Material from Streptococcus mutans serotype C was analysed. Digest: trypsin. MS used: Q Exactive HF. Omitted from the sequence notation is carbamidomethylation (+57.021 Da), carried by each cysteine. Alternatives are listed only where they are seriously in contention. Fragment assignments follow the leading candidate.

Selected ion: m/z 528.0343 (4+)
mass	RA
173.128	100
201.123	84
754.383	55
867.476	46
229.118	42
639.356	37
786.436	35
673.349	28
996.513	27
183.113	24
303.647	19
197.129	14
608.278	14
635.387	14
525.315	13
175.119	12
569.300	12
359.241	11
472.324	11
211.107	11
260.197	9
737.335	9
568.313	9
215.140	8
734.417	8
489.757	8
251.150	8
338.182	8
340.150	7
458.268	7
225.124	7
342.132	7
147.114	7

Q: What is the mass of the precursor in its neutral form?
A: 2108.108 Da, the result of (m/z minus 1.00728) times 4.

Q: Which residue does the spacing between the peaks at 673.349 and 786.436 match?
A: Gap of 113.087 observed, consistent with residue mass 113.084 for leucine or isoleucine (L/I).

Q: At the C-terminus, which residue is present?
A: K = lysine.

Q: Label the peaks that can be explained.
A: 147.114 is y1 +K; 260.197 is y2 +L; 525.315 is y5 +GAH; 639.356 is y6 +N; 754.383 is y7 +D; 867.476 is y8 +L; 996.513 is y9 +E; 201.123 is b2 +SI; 673.349 is b6; 786.436 is b7 +L; 489.757 is y9-H2O++; 183.113 is b2-H2O; 173.128 is a2; 229.118 is int(DL); 251.150 is int(HL)

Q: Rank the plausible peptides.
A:
  SIQKTDLVEVELDNGAHLK, confident, 99%

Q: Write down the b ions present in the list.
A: b2, b6 and b7.

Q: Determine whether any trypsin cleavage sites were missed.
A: It contains 1, located after K4.